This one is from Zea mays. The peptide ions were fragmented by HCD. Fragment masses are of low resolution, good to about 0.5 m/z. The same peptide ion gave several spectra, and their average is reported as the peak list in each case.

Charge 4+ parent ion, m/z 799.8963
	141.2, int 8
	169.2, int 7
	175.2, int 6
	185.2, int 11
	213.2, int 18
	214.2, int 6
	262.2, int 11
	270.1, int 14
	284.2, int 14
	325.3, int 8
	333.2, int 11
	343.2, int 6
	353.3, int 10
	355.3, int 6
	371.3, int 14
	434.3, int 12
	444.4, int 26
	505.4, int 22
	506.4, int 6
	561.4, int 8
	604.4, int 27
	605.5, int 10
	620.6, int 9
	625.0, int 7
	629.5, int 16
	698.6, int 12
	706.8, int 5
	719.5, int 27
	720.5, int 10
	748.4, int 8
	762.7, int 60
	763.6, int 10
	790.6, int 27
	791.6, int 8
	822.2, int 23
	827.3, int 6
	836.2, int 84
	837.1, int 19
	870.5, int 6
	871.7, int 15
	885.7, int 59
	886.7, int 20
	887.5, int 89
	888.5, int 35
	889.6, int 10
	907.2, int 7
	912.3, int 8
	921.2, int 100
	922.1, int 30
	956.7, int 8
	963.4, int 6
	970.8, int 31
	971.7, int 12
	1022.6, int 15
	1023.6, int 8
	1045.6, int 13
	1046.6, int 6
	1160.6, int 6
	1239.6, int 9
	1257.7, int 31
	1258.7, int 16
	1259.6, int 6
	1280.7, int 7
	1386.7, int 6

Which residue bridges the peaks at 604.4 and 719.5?
The residue mass of aspartate (D) is 115.0, which matches the gap of 115.1.

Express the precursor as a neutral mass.
The neutral mass is 3195.556 Da, from (m/z − 1.00728) × 4.

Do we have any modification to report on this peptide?
None to report.

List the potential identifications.
FNALDPARHPEFQFVAVPDGTPADVAAMGR
Match probability: 0.99

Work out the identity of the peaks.
175.2: y1 | 434.3: y4 | 505.4: y5 | 604.4: y6 | 719.5: y7 | 790.6: y8 | 887.5: y9 | 444.4: y9²⁺ | 1045.6: y11 | 1160.6: y12 | 1257.7: y13 | 629.5: y13²⁺ | 262.2: b2 | 333.2: b3 | 561.4: b5 | 1022.6: b9 | 625.0: b11²⁺ | 698.6: b12²⁺ | 762.7: b13²⁺ | 836.2: b14²⁺ | 885.7: b15²⁺ | 921.2: b16²⁺ | 970.8: b17²⁺ | 870.5: y9-NH3 | 1239.6: y13-H2O or b23²⁺ | 506.4: y5 isotope | 605.5: y6 isotope | 720.5: y7 isotope | 791.6: y8 isotope | 888.5: y9 isotope | 1023.6: b9 isotope | 1046.6: y11 isotope | 1258.7: y13 isotope

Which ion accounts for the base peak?
The peak at m/z 921.2 is b16²⁺: the first 16 residues (FNALDPARHPEFQFVA), charge 2+.

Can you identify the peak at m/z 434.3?
The peak at m/z 434.3 is the ion y4, which here means the last 4 residues (AMGR), charge 1+.